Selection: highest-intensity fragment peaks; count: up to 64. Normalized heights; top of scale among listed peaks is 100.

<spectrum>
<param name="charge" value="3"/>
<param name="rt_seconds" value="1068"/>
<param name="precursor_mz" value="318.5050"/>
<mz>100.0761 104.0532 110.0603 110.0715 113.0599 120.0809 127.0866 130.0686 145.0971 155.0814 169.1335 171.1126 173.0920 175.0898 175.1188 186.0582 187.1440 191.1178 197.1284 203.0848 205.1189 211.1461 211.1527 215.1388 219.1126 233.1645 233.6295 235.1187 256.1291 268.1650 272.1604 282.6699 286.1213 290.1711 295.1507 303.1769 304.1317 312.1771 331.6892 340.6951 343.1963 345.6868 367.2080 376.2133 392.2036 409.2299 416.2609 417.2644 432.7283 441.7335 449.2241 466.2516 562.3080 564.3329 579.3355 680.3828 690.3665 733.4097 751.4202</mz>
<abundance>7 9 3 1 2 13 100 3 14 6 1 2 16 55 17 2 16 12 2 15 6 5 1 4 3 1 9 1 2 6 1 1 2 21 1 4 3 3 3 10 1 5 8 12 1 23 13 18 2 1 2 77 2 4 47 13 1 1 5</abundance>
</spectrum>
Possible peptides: {"AMATLGPHR": 0.99}
Formula: C40H68N14O11S; Monoisotopic mass: 952.4913 Da; Precursor error: +2.0 ppm; Matched intensity: 84%; Cleavages seen: 8 of 8; Neutral mass: 952.493 Da
Identified fragments: {"y1": 175.12, "y2": 312.18, "y3": 409.23, "y3^2+": 205.12, "y4": 466.25, "y4^2+": 233.63, "y5": 579.34, "y5^2+": 290.17, "y6": 680.38, "y6^2+": 340.70, "y7": 751.42, "y7^2+": 376.21, "y8^2+": 441.73, "b2": 203.08, "y2-17": 295.15, "y3-17": 392.20, "y4-17": 449.22, "y5-17": 562.31, "y6-18^2+": 331.69, "y7-18": 733.41, "y7-18^2+": 367.21, "y8-18^2+": 432.73, "a2": 175.09, "int(GP-28)": 127.09, "int(AT-28)": 145.10, "int(GP)": 155.08, "int(LG)": 171.11, "int(AT)": 173.09, "int(TL-28)": 187.14, "int(TL-18)": 197.13, "int(TL)": 215.14, "int(PH)": 235.12, "int(LGP)": 268.17, "int(TLG)": 272.16, "int(MAT-18)": 286.12, "int(MAT)": 304.13, "int(ATLG)": 343.20, "Imm-M": 104.05, "Imm-H": 110.07}

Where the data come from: Sampled organism(s): Homo sapiens. Sample details: strain: U2OS; material: cells; extract: SUMO-modified peptides enriched; method: Q Exactive HF, fractionated; fraction: fraction 4. Proteins were digested with trypsin. Fragmentation mode: HCD.